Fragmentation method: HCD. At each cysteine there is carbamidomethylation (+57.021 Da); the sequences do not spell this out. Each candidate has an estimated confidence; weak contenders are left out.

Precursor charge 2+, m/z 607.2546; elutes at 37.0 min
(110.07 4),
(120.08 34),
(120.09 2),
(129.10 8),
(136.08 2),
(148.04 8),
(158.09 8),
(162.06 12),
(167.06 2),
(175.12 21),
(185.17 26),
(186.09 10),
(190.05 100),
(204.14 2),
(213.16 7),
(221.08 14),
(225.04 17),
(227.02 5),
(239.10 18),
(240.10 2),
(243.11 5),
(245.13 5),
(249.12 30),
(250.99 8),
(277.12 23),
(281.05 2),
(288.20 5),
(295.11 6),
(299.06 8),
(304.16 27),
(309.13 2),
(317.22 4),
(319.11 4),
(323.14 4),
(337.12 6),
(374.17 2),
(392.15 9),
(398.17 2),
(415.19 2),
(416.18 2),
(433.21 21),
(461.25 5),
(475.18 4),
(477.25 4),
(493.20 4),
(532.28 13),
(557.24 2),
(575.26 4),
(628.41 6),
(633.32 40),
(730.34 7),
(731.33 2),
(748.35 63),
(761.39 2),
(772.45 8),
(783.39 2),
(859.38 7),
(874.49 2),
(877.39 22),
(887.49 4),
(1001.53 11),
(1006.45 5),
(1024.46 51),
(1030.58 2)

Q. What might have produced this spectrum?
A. [Acetyl]-M[Oxidation]FEDTVEER
Confidence: 0.99
Other contenders: none

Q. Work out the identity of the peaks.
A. 190.05 -> b(1); 748.35 -> y(6); 1024.46 -> y(8); 633.32 -> y(5); 120.08 -> F immonium; 249.12 -> internal FE-28; 304.16 -> y(2); 277.12 -> internal FE; 877.39 -> y(7); 433.21 -> y(3); 175.12 -> y(1); 532.28 -> y(4); 162.06 -> a(1); 392.15 -> internal FED; 158.09 -> y(1)-17; 730.34 -> y(6)-18; 859.38 -> y(7)-18; 337.12 -> b(2); 1006.45 -> y(8)-18; 319.11 -> b(2)-18; 493.20 -> internal FEDT; 575.26 -> precursor-64(2+); 415.19 -> y(3)-18; 416.18 -> y(3)-17; 309.13 -> a(2)

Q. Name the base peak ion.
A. That's b(1) at m/z 190.05, in other words the first residue (M), charge 1+.

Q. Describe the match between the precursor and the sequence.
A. The m/z calculates to 607.2557, so the error is -1.8 ppm.

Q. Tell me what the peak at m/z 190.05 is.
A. The peak at m/z 190.05 belongs to b(1), i.e. the first residue (M), charge 1+.